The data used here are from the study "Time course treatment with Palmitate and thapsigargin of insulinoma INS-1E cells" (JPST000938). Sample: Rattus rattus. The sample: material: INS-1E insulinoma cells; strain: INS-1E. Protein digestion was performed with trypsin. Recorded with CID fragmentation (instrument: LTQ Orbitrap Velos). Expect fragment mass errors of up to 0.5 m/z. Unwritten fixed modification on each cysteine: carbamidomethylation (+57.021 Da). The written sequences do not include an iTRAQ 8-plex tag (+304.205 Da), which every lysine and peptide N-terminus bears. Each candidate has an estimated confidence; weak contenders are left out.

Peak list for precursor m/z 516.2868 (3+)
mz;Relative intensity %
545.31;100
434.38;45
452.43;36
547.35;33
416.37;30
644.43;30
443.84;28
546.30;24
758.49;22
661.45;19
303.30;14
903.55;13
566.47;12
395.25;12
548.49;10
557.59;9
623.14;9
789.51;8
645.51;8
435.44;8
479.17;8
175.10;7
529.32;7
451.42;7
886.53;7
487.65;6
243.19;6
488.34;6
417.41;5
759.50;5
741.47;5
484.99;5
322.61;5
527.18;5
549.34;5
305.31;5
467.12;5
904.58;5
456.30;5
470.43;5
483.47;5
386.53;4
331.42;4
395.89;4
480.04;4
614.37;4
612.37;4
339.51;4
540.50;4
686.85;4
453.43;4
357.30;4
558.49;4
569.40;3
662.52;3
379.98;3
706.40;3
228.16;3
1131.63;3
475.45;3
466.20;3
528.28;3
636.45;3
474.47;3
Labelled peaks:
175.10 y1+
303.30 y2+
416.37 y3+
545.31 y4+
644.43 y5+
758.49 y6+
379.98 y6++
886.53 y7+
443.84 y7++
434.38 b1+
547.35 b2+
661.45 b3+
789.51 b4+
395.25 b4++
903.55 b5+
452.43 b5++
1131.63 b7+
566.47 b7++
623.14 b8++
741.47 y6-NH3+
557.59 y9++ or b7-H2O++
417.41 y3+ isotope
435.44 b1+ isotope
546.30 y4+ isotope
548.49 b2+ isotope
645.51 y5+ isotope
662.52 b3+ isotope
759.50 y6+ isotope
904.58 b5+ isotope
Shortlist:
1) EINQNVEIQR (0.99)
PTMs: only the fixed ones
Molecular formula: C58[13C]7H111N20[15N]O22
Share of listed intensity explained: 77%
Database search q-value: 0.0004